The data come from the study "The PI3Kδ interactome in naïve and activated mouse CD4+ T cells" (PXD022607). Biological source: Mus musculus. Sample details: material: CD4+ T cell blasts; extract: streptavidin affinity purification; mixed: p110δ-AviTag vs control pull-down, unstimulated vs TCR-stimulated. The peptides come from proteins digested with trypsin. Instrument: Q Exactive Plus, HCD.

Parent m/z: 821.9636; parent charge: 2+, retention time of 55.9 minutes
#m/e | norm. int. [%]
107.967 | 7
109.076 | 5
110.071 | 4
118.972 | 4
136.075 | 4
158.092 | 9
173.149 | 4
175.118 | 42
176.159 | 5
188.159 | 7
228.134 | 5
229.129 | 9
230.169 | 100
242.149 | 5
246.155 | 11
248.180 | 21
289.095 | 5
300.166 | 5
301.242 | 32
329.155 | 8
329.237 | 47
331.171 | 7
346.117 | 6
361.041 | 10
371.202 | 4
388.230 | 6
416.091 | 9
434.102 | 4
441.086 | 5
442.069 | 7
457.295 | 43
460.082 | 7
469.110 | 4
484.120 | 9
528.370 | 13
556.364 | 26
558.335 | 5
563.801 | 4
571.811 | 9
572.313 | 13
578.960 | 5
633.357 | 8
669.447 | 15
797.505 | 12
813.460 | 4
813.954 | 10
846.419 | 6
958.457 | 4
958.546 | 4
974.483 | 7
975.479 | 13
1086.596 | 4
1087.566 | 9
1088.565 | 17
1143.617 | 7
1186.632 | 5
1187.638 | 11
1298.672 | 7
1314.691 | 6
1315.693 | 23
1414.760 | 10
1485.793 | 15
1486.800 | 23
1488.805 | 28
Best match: (+229.16)-VQVIQC(+57.02)QGLAAAR (high)
Modifications: a TMT 6/10/11-plex tag on the N-terminus and carbamidomethylation on C6
Molecular formula: C67[13C]4H124N21[15N]O20S
Calculated mass: 1641.9187 Da
Precursor mass error: -3.7 ppm
Share of listed intensity explained: 55%
Backbone bonds with an ion: 9 of 12
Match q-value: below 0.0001
Protein: Synaptotagmin-like protein 1 (Sytl1, Q99N80)
Position in protein: 290-302
Protein's organism: Mus musculus
Precursor neutral mass: 1641.913 Da
Peak identities: 175.118 [y1+] | 246.155 [y2+] | 388.230 [y4+] | 558.335 [y6+] | 846.419 [y8+] | 974.483 [y9+] | 1087.566 [y10+] | 1186.632 [y11+] | 1314.691 [y12+] | 329.237 [b1+] | 457.295 [b2+] | 556.364 [b3+] | 669.447 [b4+] | 797.505 [b5+] | 158.092 [y1-NH3+] | 229.129 [y2-NH3+] | 300.166 [y3-NH3+] | 371.202 [y4-NH3+] | 301.242 [a1+] | 528.370 [a3+] | 228.134 [internal-QV] | 242.149 [internal-IQ] | 289.095 [internal-QC(+57.02)] | 346.117 [internal-C(+57.02)QG] | 230.169 [tag ion]